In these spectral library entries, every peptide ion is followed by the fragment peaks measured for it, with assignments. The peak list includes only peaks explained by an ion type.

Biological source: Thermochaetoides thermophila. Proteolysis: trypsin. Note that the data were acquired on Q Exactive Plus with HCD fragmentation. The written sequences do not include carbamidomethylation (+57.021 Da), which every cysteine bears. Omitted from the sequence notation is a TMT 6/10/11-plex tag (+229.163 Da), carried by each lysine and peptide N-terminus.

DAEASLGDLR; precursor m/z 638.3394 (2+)
175.119 22 y1+
230.170 38 tag ion
271.175 7 y2-NH3+
288.202 100 y2+
345.196 15 b1+
416.232 5 b2+
545.276 10 b3+
616.312 8 b4+
703.345 12 b5+
731.405 9 y7+
816.424 8 b6+
931.482 11 y9+
988.476 91 b8+
Probability: 0.99

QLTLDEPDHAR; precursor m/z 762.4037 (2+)
110.071 11 Imm-H
175.118 26 y1+
230.170 31 tag ion
330.233 17 a1+
358.228 42 b1+
366.187 8 y3-NH3+
383.214 100 y3+
443.315 5 a2+
471.312 19 b2+
572.359 19 b3+
595.294 37 y5+
685.443 10 b4+
706.326 7 y6-H2O+
724.336 55 y6+
753.399 19 p-H2O++
753.893 29 p-NH3++
800.470 73 b5+
839.362 9 y7+
901.512 7 a6+
929.512 32 b6+
952.446 9 y8+
1053.493 19 y9+
1141.591 50 b8+
1166.577 23 y10+
Probability: 0.99

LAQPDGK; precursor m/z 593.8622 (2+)
230.170 100 tag ion
315.259 15 a1+
343.253 32 b1+
376.275 32 y1+
414.290 28 b2+
433.296 56 y2+
514.355 10 a3+
542.349 57 b3+
585.351 13 p-NH3++
628.352 17 y4-NH3+
645.376 76 y4+
754.428 34 b5+
756.400 9 y5-NH3+
773.434 14 y5+
844.471 37 y6+
Probability: 0.99

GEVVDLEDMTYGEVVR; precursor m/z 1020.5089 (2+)
136.075 10 Imm-Y
175.118 33 y1+
230.169 49 tag ion
287.190 14 b1+
373.254 20 y3+
388.238 17 a2+
416.233 52 b2+
487.306 21 a3+
515.300 54 b3+
586.376 16 a4+
614.369 32 b4+
729.396 100 b5+
842.475 19 b6+
954.468 85 y8+
971.527 30 b7+
1011.507 22 p-H2O++
1069.493 29 y9+
1086.549 67 b8+
1198.533 14 y10+
1217.589 13 b9+
1300.621 13 b10-H2O+
1311.620 66 y11+
1318.645 16 b10+
1426.648 28 y12+
1525.719 34 y13+
1624.777 13 y14+
1625.786 16 y14+ isotope
Probability: 0.99